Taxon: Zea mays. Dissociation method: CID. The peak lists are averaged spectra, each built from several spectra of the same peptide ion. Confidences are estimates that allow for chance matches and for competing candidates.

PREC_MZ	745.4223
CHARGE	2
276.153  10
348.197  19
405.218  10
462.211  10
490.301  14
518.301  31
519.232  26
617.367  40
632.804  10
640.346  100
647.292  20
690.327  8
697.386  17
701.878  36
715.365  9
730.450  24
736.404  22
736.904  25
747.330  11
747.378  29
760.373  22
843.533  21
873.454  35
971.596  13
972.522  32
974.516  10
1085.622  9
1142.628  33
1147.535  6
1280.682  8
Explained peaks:
y2+: 276.153
y4+: 462.211
y5+: 519.232
y6+: 647.292
y7+: 760.373
y8+: 873.454
y9+: 972.522
y11+: 1142.628
y12++: 640.346
b3+: 348.197
b4+: 405.218
b5+: 518.301
b6+: 617.367
b7+: 730.450
b8+: 843.533
b9+: 971.596
b11+: 1085.622
a5+: 490.301
p-H2O++: 736.404
p-NH3++: 736.904
Best hit: PLHGLVLLQGGEEK, very high
Calculated monoisotopic mass: 1488.8300 Da; Bond coverage: 11 of 13